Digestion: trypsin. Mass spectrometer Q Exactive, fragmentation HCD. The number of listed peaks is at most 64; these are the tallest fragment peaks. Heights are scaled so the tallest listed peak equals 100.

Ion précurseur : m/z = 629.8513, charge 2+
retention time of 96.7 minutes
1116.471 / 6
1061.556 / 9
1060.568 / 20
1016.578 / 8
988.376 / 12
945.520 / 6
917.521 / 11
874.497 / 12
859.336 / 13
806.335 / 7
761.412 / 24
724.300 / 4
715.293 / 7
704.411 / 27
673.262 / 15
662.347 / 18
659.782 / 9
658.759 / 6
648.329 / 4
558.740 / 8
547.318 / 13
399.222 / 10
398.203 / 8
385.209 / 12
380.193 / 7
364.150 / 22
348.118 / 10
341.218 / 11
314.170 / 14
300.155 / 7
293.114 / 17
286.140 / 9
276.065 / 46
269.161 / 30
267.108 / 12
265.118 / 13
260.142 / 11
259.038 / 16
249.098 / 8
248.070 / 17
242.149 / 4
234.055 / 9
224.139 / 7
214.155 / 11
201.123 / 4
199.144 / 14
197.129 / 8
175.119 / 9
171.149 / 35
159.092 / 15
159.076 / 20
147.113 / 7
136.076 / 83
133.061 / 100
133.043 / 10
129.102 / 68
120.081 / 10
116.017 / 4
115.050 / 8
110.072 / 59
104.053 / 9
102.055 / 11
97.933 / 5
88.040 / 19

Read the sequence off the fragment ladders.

The precursor ion (m/z 629.8513, charge 2+) has a neutral mass of 1257.688 Da.

Reading from the C-terminal end, the y series starts at water plus a proton (19.018):
y1 175.119: +156.101 = R
y 547.318: +372.199 = a stretch of undetermined residues
y 662.347: +115.029 = D
y 761.412: +99.065 = V
y 874.497: +113.085 = L/I
y 1060.568: +186.071 = a gap that could be W, or A + D, or E + G
How far from the last y ion to MH+? 198.13 = possibly V + V

b series | from N-terminus | start H+ (1.007):
b2 199.144: +198.137 = possibly V + V
b3 314.170: +115.026 = D
b4 385.209: +71.039 = A

Reading, N- to C-terminus: [198.137 Da]DALVD[372.199 Da]R (unresolved stretches are given as masses). Each L may be isoleucine.

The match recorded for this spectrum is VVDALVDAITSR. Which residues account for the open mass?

- VV: calculated 198.137, observed 198.137
- AITS: calculated 372.201, observed 372.199
Its calculated mass is 1257.693 Da, and the precursor gives 1257.688.

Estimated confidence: 99%
Peak identities:
88.04  imm(D)
171.15  a2
175.12  y1
199.14  b2
314.17  b3
385.21  b4
547.32  y5
662.35  y6
761.41  y7
874.50  y8
1060.57  y10